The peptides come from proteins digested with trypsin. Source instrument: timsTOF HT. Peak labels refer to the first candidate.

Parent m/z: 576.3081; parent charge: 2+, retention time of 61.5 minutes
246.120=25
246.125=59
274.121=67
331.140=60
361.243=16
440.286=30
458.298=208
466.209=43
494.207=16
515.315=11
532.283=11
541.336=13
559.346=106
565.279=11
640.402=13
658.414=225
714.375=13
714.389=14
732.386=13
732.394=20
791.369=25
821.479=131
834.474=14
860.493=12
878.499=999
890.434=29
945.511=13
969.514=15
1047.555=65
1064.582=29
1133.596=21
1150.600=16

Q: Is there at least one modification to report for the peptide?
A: No modification to report.

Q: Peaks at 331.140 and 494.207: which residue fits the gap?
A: Gap of 163.067 observed, consistent with residue mass 163.063 for tyrosine (Y).

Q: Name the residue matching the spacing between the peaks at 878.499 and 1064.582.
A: The residue matching the gap of 186.083 is tryptophan (W), residue mass 186.079.

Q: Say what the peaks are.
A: a2 = 246.125; b2 = 274.121; b3 = 331.140; y3 = 361.243; y4-H2O = 440.286; y4 = 458.298; a4 = 466.209; b4 = 494.207; y5-H2O = 541.336; y5 = 559.346; y6-H2O = 640.402; y6 = 658.414; b7 = 791.369; y7 = 821.479; y8-H2O = 860.493; y8 = 878.499; y9-NH3 = 1047.555; y9 = 1064.582

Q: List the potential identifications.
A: SWGYVTPTLK, 99%

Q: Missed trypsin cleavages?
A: No missed cleavages.

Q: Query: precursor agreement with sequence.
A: Calculated m/z: 576.3084; error: -0.5 ppm.

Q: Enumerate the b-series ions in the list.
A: b2, b3, b4 and b7.

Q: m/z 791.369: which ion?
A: The peak at m/z 791.369 is the ion b7, which here means the first 7 residues (SWGYVTP), charge 1+.